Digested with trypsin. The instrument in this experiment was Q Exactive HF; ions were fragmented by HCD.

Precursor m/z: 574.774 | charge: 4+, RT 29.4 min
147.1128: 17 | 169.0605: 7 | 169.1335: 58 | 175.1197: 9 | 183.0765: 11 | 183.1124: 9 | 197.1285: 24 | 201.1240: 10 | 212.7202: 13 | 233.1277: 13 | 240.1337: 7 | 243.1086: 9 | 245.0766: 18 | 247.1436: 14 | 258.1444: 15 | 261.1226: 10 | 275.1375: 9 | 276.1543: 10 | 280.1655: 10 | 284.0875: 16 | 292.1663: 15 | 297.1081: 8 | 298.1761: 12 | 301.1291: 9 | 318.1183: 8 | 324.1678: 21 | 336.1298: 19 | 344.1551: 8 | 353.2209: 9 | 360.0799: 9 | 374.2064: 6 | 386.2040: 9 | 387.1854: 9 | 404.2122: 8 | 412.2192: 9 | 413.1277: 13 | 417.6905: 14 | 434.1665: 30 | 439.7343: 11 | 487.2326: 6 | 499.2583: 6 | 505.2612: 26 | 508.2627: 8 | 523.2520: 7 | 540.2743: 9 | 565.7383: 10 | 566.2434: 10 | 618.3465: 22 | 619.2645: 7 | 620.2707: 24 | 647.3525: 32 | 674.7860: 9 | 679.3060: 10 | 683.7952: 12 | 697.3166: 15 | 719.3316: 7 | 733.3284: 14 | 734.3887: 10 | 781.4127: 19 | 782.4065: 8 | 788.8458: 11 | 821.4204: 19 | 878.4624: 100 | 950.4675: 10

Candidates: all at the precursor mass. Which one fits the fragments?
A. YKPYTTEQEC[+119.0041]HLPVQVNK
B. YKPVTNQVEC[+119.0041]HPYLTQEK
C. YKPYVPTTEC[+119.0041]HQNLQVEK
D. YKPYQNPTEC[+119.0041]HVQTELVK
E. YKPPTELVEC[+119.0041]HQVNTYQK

Candidate B: YKPVTNQVEC[+119.0041]HPYLTQEK. The b and y ion matches total 3 for A, 13 for B, 4 for C, 2 for D and 3 for E.

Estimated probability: 0.90
Peak annotations: 878.4624 y7 | 505.2612 y4 | 618.3465 y5 | 781.4127 y6 | 147.1128 y1 | 258.1444 y2-18 | 292.1663 b2 | 733.3284 y11^2+ | 683.7952 y10^2+ | 298.1761 internal PVT | 439.7343 y7^2+ | 788.8458 y12-17^2+ | 276.1543 y2 | 280.1655 internal PVT-18 | 674.7860 y10-18^2+ | 412.2192 internal PVTN | 540.2743 internal PVTNQ | 387.1854 y3-17 | 386.2040 y3-18 | 275.1375 b2-17 | 344.1551 internal TNQ | 508.2627 y8^2+ | 404.2122 y3 | 619.2645 y9^2+ | 374.2064 internal PYL | 499.2583 y8-18^2+